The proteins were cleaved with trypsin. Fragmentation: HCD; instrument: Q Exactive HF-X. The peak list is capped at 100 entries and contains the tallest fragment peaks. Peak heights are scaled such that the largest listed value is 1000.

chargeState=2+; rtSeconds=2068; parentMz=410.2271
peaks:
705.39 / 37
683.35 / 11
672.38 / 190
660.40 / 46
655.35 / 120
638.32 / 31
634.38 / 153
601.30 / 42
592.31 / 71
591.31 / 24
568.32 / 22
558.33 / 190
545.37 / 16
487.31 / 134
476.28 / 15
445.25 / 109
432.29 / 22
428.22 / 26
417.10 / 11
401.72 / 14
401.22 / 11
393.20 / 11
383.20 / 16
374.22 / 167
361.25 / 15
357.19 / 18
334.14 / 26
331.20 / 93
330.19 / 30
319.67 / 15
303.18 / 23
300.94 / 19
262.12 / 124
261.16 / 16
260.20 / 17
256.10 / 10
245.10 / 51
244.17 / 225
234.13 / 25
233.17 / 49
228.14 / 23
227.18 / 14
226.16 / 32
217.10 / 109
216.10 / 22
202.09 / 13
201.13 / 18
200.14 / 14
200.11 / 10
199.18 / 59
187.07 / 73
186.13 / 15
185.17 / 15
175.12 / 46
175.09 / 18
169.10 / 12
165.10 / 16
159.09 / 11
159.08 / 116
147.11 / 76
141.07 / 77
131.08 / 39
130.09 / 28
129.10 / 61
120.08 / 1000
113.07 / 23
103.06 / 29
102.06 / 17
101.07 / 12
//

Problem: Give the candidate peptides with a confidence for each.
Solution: {"FNINSPK": "99%"}

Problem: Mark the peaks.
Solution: 147.11 y1 +K, 244.17 y2 +P, 331.20 y3 +S, 445.25 y4 +N, 558.33 y5 +I, 672.38 y6 +N, 262.12 b2 +FN, 129.10 y1-H2O, 130.09 y1-NH3, 226.16 y2-H2O, 428.22 y4-NH3, 655.35 y6-NH3, 245.10 b2-NH3, 234.13 a2, 200.14 int. NI-CO, 202.09 int. NS, 228.14 int. NI, 120.08 immonium F

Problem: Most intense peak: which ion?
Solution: m/z 120.08 is assigned as immonium F, that is, the immonium ion of phenylalanine.

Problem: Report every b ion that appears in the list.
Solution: b2.